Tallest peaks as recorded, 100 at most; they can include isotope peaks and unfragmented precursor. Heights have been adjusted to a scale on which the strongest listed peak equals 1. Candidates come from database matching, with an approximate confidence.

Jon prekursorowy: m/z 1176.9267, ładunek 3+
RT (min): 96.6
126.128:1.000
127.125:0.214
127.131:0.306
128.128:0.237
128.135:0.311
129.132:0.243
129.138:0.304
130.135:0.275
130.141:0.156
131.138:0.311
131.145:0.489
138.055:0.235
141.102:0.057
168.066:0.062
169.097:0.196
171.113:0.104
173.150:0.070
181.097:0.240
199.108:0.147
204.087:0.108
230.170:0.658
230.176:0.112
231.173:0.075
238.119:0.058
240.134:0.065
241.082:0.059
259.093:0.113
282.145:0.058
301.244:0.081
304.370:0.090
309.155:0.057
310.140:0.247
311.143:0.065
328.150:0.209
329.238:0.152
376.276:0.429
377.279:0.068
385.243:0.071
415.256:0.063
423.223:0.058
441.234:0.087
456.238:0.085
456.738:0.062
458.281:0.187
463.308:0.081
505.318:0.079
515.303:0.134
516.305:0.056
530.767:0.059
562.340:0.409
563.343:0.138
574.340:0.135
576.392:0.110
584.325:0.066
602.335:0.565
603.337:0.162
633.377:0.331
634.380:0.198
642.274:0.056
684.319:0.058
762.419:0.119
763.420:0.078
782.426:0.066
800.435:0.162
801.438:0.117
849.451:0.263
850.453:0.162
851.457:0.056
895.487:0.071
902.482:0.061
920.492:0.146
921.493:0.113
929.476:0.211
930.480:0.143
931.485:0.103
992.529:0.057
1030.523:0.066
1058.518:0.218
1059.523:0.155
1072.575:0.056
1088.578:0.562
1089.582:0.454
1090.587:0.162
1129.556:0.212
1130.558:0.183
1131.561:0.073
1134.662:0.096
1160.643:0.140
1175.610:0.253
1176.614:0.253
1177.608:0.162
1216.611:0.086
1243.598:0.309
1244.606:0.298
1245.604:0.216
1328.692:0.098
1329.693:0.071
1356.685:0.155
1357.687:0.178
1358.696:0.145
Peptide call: (tmt)-VEGSPTEEANLPTELQDNSLSPAASEAGEK(tmt)
Certainty: 99%
Mods: a TMT 6/10/11-plex tag on the N-terminus and a TMT 6/10/11-plex tag on K30
Molecular formula: C143[13C]8H244N36[15N]2O58
Bond coverage: 18 of 29
Taxon: Homo sapiens
Stretches of unproven order: P5-T6, P12-S21, P22-A23
Assignments: reporter = 126.128 | reporter = 127.125 | reporter = 127.131 | reporter = 128.128 | reporter = 128.135 | reporter = 129.132 | reporter = 129.138 | reporter = 130.135 | reporter = 130.141 | reporter = 131.138 | reporter = 131.145 | int(PA-28) = 141.102 | int(PA) = 169.097 | int(PT-28) = 171.113 | int(PT-18) = 181.097 | int(PT) = 199.108 | whole tag = 230.170 | whole tag iso1 = 231.173 | int(PAA) = 240.134 | int(EE-18) = 241.082 | int(EE) = 259.093 | a1 = 301.244 | int(PTE-18) = 310.140 | int(PTE-18) iso1 = 311.143 | int(PTE) = 328.150 | b1 = 329.238 | y1 = 376.276 | y1 iso1 = 377.279 | int(LPTE) = 441.234 | b2 = 458.281 | y2 = 505.318 | b3 = 515.303 | b3 iso1 = 516.305 | y3 = 562.340 | y3 iso1 = 563.343 | a4 = 574.340 | b4-18 = 584.325 | b4 = 602.335 | b4 iso1 = 603.337 | y4 = 633.377 | y4 iso1 = 634.380 | int(PTEEAN) = 642.274 | int(PTELQD) = 684.319 | y5 = 762.419 | y5 iso1 = 763.420 | b6-18 = 782.426 | b6 = 800.435 | b6 iso1 = 801.438 | y6 = 849.451 | y6 iso1 = 850.453 | y6 iso2 = 851.457 | y7-18 = 902.482 | y7 = 920.492 | y7 iso1 = 921.493 | b7 = 929.476 | b7 iso1 = 930.480 | b7 iso2 = 931.485 | a8 = 1030.523 | b8 = 1058.518 | b8 iso1 = 1059.523 | y9 = 1088.578 | y9 iso1 = 1089.582 | y9 iso2 = 1090.587 | b9 = 1129.556 | b9 iso1 = 1130.558 | b9 iso2 = 1131.561 | b10 = 1243.598 | b10 iso1 = 1244.606 | b10 iso2 = 1245.604 | a11 = 1328.692 | a11 iso1 = 1329.693 | b11 = 1356.685 | b11 iso1 = 1357.687 | b11 iso2 = 1358.696

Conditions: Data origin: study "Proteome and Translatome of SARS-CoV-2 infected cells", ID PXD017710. Sample origin: Homo sapiens. Protease used: trypsin. Note that the data were acquired on Q Exactive HF with HCD fragmentation.